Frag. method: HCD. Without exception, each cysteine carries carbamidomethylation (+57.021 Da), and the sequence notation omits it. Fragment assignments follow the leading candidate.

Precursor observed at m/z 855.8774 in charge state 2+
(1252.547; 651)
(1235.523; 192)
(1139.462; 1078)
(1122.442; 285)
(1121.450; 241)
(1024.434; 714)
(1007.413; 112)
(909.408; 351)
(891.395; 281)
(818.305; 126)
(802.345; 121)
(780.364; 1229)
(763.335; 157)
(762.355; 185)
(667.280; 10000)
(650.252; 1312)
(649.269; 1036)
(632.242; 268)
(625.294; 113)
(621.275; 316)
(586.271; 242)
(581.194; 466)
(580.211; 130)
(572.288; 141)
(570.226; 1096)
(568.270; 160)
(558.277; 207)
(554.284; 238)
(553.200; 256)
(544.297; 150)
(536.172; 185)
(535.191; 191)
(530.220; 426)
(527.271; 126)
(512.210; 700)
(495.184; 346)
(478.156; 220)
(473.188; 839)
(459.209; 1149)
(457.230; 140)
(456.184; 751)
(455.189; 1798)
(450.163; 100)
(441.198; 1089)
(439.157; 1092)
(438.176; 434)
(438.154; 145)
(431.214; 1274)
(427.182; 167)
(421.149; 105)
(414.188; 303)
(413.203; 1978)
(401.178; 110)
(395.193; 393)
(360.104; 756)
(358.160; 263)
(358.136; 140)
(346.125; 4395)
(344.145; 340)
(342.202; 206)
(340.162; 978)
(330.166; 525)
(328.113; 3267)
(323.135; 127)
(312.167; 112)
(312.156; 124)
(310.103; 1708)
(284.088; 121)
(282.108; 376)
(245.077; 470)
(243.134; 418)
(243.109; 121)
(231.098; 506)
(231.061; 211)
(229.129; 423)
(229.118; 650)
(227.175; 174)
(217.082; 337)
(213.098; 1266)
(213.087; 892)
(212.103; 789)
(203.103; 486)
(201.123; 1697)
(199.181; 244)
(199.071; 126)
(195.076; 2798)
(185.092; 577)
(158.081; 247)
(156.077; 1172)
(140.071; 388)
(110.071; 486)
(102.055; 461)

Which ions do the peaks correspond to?
667.280: y6+, 346.125: b3+, 328.113: b3-H2O+, 455.189: internal PNQD, 201.123: internal DI-CO, 650.252: y6-NH3+, 431.214: a4+, 213.098: y2+, 780.364: y7+, 156.077: y1+, 459.209: b4+, 570.226: y5+, 439.157: y4-NH3+, 441.198: b4-H2O+, 1139.462: y10+, 649.269: y6-H2O+, 340.162: internal PNQ, 213.087: b2-H2O+, 473.188: internal LDDE, 212.103: internal PN, 360.104: internal DDE, 456.184: y4+, 1024.434: y9+, 512.210: internal PNQDG, 1252.547: y11+, 229.118: internal DI, 330.166: internal TDI, 231.098: b2+, 110.071: imm(H), 203.103: a2+, 245.077: internal DE, 102.055: a1+, 438.176: y4-H2O+, 243.134: internal EL, 909.408: y8+, 344.145: internal LDD, 217.082: internal TD, 1122.442: y10-NH3+, 891.395: y8-H2O+, 358.160: internal DEL, 553.200: y5-NH3+, 199.181: internal IL-CO, 1121.450: y10-H2O+, 554.284: b5-H2O+, 231.061: internal DD, 342.202: internal DIL, 1235.523: y11-NH3+, 762.355: y7-H2O+, 227.175: internal IL, 763.335: y7-NH3+, 544.297: a5+, 572.288: b5+, 358.136: internal NQD, 457.230: internal DILD, 199.071: internal TD-H2O, 312.156: internal TDI-H2O, 802.345: b7+, 243.109: internal NQ, 1007.413: y9-NH3+

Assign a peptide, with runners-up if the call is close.
ETDILDDELPNQDGH (99%)

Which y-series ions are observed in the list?
y1, y2, y4, y5, y6, y7, y8, y9, y10 and y11.

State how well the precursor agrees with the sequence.
The mass error is +1.3 ppm, as the calculated m/z is 855.8763.

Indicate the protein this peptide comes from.
Tensin-1 (TNS1, Q9HBL0), residues 622 to 636.

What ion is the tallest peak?
The ion y6+ accounts for m/z 667.280: the last 6 residues (PNQDGH), charge 1+.